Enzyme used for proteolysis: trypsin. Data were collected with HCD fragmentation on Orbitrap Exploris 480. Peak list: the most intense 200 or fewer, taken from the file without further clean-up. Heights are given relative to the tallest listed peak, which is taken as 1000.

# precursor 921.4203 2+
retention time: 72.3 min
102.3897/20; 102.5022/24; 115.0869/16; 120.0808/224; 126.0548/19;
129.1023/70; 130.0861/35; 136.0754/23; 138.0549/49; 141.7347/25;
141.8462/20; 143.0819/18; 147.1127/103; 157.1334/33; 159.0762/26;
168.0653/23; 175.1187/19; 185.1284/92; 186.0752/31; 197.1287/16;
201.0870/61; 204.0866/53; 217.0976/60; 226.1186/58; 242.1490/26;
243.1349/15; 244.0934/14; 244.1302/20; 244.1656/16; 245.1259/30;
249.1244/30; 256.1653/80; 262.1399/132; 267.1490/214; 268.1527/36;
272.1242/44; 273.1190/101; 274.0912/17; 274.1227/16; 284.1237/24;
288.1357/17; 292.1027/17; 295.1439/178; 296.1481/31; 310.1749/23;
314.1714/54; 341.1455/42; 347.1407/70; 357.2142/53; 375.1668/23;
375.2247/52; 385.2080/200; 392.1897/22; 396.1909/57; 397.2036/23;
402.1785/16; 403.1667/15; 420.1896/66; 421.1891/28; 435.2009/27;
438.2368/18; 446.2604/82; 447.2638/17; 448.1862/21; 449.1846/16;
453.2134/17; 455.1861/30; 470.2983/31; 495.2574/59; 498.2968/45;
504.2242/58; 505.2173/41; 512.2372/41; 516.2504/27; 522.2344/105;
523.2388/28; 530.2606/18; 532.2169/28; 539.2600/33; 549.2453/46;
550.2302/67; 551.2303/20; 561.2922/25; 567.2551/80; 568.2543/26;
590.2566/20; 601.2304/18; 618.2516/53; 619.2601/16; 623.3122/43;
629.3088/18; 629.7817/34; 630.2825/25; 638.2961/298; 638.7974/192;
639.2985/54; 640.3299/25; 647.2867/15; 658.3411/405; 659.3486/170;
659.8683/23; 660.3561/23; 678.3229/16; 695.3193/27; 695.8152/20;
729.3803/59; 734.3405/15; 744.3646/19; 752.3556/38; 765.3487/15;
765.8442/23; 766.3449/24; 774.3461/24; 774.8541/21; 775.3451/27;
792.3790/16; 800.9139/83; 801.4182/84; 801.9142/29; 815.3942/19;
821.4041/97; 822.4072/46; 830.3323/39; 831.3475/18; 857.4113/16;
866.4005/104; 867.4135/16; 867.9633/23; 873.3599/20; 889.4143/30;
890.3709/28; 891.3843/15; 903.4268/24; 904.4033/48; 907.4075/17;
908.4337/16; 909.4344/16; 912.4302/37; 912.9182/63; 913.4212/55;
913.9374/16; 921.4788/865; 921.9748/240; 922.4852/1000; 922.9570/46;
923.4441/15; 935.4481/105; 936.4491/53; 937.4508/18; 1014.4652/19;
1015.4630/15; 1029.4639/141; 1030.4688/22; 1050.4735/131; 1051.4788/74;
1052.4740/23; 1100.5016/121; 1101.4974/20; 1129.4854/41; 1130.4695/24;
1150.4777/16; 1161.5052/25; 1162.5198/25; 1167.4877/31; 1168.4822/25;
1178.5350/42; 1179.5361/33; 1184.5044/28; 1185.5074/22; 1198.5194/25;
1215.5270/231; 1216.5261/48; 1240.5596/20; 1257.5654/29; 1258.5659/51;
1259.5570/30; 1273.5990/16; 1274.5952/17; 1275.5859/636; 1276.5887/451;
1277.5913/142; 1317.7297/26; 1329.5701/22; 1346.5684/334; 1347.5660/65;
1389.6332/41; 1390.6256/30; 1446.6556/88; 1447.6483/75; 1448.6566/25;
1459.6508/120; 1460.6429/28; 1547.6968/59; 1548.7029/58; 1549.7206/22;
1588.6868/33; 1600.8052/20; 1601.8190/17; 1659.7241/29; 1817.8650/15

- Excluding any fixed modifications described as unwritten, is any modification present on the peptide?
  No.

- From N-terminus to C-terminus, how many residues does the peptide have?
  16 residues.

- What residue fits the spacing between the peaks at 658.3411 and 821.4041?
  They sit 163.0630 apart, and that matches tyrosine (Y) (residue mass 163.0633).

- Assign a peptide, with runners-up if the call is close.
  1. FFTGNPQDNYPDALDK (99%)

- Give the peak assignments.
  120.0808 is immonium F, 129.1023 is y1-18, 130.0861 is y1-17, 136.0754 is immonium Y, 147.1127 is y1, 157.1334 is int AL-28, 159.0762 is int TG, 185.1284 is int AL, 226.1186 is int PQ, 244.0934 is int QD, 244.1302 is y2-18, 249.1244 is int FT, 262.1399 is y2, 267.1490 is a2, 268.1527 is a2+i, 273.1190 is int TGN, 274.1227 is int TGN+i, 284.1237 is int PDA, 295.1439 is b2, 296.1481 is b2+i, 341.1455 is int PQD, 357.2142 is y3-18, 375.1668 is int NYP, 375.2247 is y3, 396.1909 is b3, 420.1896 is int FTGN, 421.1891 is int FTGN+i, 435.2009 is b4-18, 446.2604 is y4, 447.2638 is y4+i, 453.2134 is b4, 455.1861 is int NPQD, 512.2372 is int PDALD, 539.2600 is a5, 549.2453 is b5-18, 550.2302 is b5-17, 551.2303 is b5-17+i, 561.2922 is y5, 567.2551 is b5, 568.2543 is b5+i, 618.2516 is int PQDNY, 619.2601 is int PQDNY+i, 629.7817 is y11-17(2+), 630.2825 is y11-17(2+)+i, 638.2961 is y11(2+), 638.7974 is y11(2+)+i, 639.2985 is y11(2+)+2i, 640.3299 is y6-18, 647.2867 is b6-17, 658.3411 is y6, 659.3486 is y6+i, 660.3561 is y6+2i, 695.3193 is y12(2+), 695.8152 is y12(2+)+i, 765.3487 is y14-18(2+), 765.8442 is y14-17(2+), 766.3449 is y14-17(2+)+i, 774.3461 is y14(2+), 774.8541 is y14(2+)+i, 775.3451 is b7-17, 821.4041 is y7, 822.4072 is y7+i, 890.3709 is b8-17, 912.9182 is p-17(2+), 913.4212 is p-17(2+)+i, 935.4481 is y8, 936.4491 is y8+i, 937.4508 is y8+2i, 1050.4735 is y9, 1051.4788 is y9+i, 1052.4740 is y9+2i, 1161.5052 is y10-17, 1167.4877 is b10-17, 1168.4822 is b10-17+i, 1178.5350 is y10, 1179.5361 is y10+i, 1184.5044 is b10, 1185.5074 is b10+i, 1257.5654 is y11-18, 1258.5659 is y11-17, 1275.5859 is y11, 1276.5887 is y11+i, 1277.5913 is y11+2i, 1389.6332 is y12, 1390.6256 is y12+i, 1446.6556 is y13, 1447.6483 is y13+i, 1448.6566 is y13+2i, 1547.6968 is y14, 1548.7029 is y14+i